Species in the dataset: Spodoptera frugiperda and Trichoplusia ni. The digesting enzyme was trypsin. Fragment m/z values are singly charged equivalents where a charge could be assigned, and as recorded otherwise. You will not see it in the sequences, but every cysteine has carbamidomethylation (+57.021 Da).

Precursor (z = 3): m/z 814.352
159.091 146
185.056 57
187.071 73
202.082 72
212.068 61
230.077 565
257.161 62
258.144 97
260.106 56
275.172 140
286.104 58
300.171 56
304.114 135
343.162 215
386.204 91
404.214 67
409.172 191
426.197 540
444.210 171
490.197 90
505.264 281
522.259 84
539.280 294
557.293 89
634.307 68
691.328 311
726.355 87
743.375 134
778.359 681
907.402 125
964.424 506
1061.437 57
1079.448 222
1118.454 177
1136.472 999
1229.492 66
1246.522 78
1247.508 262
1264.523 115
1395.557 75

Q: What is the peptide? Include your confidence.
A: DNLTLWTSDMQGDGESGETEQK [0.99]

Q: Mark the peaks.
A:
- immonium W, 159.091
- int. GE, 187.071
- a2, 202.082
- b2-H2O, 212.068
- b2, 230.077
- y2-H2O, 257.161
- y2-NH3, 258.144
- int. MQ, 260.106
- y2, 275.172
- int. TSD-H2O, 286.104
- int. LW, 300.171
- int. TSD, 304.114
- b3, 343.162
- y3-H2O, 386.204
- y3, 404.214
- b4-H2O, 426.197
- b4, 444.210
- int. WTSD, 490.197
- y4, 505.264
- b5-H2O, 539.280
- b5, 557.293
- y5, 634.307
- y6, 691.328
- b6, 743.375
- y7, 778.359
- y8, 907.402
- y9, 964.424
- y10-H2O, 1061.437
- y10, 1079.448
- y11-H2O, 1118.454
- y11, 1136.472
- y12-H2O, 1246.522
- y12-NH3, 1247.508
- y12, 1264.523

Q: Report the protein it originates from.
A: 14-3-3 protein epsilon (LOC118274546, A0A2H1VA22, Spodoptera frugiperda), residues 229 to 250 (shared; other genes: 1).

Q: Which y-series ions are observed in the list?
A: y2, y3, y4, y5, y6, y7, y8, y9, y10, y11 and y12.

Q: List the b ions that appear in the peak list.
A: b2, b3, b4, b5 and b6.

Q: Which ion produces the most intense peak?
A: m/z 1136.472 is identified as y11, representing the last 11 residues (GDGESGETEQK), charge 1+.